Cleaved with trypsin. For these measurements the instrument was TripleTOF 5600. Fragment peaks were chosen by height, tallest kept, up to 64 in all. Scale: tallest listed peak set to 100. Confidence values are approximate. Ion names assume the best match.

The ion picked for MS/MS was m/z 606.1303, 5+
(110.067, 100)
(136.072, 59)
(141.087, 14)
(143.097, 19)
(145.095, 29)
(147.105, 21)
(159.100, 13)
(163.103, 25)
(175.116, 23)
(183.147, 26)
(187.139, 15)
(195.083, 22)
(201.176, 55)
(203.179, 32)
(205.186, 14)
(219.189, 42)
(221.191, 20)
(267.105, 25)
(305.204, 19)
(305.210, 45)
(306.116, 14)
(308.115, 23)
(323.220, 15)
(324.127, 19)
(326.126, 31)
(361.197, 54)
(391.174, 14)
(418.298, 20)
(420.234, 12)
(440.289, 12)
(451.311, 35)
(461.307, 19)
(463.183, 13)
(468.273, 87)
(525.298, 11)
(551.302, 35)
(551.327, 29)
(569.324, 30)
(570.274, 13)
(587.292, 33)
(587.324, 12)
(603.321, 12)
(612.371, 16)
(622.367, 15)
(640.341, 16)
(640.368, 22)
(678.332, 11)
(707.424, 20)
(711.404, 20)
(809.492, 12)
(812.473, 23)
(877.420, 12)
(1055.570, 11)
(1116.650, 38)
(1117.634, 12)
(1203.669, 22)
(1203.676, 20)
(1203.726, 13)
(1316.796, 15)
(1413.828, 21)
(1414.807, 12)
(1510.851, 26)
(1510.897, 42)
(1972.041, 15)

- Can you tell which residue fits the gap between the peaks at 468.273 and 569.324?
  Subtraction gives 101.051, which matches the residue mass of threonine (T) (101.048).

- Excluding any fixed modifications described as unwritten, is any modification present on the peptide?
  Yes, this peptide carries an iTRAQ 8-plex tag on the N-terminus and an iTRAQ 8-plex tag on K17.

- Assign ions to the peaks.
  b1+ = 468.273 | y2+ = 361.197 | cleaved tag = 305.210 | y6+ = 1116.650 | b2-H2O+ = 551.302 | y4+ = 587.292 | internal HGM = 326.126 | b2+ = 569.324 | y10+ = 1510.851 | y1+ = 175.116 | b3+ = 640.368 | y9+ = 1413.828 | y7+ = 1203.676 | y9++ = 707.424 | b4+ = 711.404 | a3+ = 612.371 | y4-NH3+ = 570.274 | b8-H2O++ = 587.324 | a1+ = 440.289

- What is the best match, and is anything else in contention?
  1. (+304.21)-YTAATLEHGMHPPISPK(+304.21)PEWR (prob. 0.99)

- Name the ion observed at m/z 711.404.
  The ion b4+ gives the peak at m/z 711.404; it corresponds to the first 4 residues (YTAA), charge 1+.

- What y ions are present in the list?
  y1, y2, y4, y6, y7, y9 and y10.